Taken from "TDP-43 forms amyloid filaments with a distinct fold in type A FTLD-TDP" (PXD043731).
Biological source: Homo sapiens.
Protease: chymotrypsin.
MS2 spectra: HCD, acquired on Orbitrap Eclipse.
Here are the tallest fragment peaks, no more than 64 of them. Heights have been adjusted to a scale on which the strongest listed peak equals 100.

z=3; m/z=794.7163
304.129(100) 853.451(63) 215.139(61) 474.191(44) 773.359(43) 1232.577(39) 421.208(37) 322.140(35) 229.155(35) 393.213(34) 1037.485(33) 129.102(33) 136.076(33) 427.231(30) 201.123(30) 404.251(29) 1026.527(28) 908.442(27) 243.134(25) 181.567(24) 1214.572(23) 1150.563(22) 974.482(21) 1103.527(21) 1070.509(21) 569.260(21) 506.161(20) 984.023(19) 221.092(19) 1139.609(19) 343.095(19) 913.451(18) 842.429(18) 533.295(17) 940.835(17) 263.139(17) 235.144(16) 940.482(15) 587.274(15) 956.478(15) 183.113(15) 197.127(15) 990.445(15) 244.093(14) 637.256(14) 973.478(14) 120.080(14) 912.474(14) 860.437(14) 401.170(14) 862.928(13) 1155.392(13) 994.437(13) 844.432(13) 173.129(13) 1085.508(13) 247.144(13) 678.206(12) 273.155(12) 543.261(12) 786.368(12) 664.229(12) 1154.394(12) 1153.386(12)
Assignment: EITGRTTTNEELEDM(ox)LESGKL
P(correct): 0.90
Lower-ranked matches: none
Modified residues: oxidation on M15
Precursor mass error: +0.1 ppm
Share of listed intensity explained: 26%
Bond coverage: 7 of 20
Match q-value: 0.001
Protein: Syntaxin-1B (STX1B, P61266)
Protein positions: 153-173
Taxon: Homo sapiens
Stretches of unproven order: E1-I2, T3-E10, D14-L16, S18-L21
Ions assigned: 215.139: a2 | 1232.577: b11 | 1037.485: y9 | 404.251: y4 | 908.442: y8 | 243.134: b2 | 1214.572: b11-H2O | 1150.563: y10 | 1103.527: b10 | 1070.509: y19++ | 533.295: y5 | 956.478: b9-H2O | 973.478: y9-CH4SO | 273.155: int SGK | 543.261: b10-H2O++ | 786.368: b14-H2O++